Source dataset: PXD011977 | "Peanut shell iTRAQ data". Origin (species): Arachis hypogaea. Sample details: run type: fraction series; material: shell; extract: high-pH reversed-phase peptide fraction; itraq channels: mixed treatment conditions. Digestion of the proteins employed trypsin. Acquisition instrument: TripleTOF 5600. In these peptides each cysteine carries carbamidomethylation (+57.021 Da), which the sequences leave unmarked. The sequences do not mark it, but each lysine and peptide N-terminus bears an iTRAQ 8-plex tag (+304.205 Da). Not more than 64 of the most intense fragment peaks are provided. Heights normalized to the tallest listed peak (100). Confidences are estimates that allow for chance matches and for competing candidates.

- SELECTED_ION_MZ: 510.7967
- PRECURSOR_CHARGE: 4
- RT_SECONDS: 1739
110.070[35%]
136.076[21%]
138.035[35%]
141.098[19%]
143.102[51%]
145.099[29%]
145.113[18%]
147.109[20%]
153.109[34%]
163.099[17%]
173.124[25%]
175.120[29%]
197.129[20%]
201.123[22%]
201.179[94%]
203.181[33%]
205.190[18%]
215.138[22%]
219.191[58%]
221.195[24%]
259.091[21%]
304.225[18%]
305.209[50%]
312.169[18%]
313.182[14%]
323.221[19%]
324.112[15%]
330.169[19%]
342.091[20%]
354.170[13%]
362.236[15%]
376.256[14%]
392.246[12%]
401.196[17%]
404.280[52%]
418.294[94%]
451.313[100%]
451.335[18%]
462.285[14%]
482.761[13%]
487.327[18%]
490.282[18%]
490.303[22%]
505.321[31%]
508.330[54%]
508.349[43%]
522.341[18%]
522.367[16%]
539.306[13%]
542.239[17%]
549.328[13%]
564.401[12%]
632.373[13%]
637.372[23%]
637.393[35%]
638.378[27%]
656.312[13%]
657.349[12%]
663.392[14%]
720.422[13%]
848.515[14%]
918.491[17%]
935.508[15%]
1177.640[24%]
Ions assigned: y1 (451.31) | y2 (508.33) | y3 (637.37) | y9^2+ (632.37) | b1 (418.29) | b2 (505.32) | b4 (663.39) | b5 (720.42) | b8 (935.51) | b10 (1177.64) | b2-18 (487.33) | whole tag (305.21)
Suggested sequence: ISTGGGASLELLEGK
How sure: 99%
Elemental formula: C75[13C]14H154N22[15N]2O29
Theoretical neutral mass: 2039.1724 Da
Error: -7.2 ppm
Explained intensity: 27%
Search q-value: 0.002
Precursor neutral mass: 2039.158 Da
Residues the ladder does not order: T3-G4, A7-S8, L9-E10